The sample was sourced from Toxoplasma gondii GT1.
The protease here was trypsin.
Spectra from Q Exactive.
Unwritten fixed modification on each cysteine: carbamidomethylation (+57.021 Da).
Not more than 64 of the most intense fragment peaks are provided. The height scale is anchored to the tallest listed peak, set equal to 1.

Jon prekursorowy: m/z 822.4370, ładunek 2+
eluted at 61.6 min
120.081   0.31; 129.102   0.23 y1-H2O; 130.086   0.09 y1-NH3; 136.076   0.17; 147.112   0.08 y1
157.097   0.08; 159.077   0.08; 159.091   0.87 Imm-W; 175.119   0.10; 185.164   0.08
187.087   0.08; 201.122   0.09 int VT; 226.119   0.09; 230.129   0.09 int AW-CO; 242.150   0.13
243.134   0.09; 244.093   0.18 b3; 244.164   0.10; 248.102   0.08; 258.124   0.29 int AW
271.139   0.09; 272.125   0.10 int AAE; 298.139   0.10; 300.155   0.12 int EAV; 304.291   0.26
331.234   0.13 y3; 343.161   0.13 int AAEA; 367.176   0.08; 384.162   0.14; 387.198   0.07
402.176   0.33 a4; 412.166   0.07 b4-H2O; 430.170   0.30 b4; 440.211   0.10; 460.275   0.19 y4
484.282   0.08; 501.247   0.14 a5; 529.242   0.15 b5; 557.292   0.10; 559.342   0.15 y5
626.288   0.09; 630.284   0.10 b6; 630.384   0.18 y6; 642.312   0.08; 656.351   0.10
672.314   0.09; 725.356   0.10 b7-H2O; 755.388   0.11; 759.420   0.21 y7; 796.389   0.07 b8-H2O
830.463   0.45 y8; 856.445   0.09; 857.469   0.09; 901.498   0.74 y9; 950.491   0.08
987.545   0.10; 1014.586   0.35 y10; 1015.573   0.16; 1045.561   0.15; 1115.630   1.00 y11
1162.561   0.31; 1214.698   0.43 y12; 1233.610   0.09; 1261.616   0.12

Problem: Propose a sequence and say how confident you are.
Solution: GDAWVTLAAEAVEALK (near certain)

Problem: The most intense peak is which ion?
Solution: Ion: y11. m/z: 1115.630. Corresponds to the last 11 residues (TLAAEAVEALK), charge 1+.

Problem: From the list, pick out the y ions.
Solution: y1, y3, y4, y5, y6, y7, y8, y9, y10, y11 and y12.

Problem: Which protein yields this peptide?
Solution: Uncharacterized protein (TGGT1_226660, S7W5M0), residues 1189 to 1204.

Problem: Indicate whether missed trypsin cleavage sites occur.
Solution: Zero missed sites.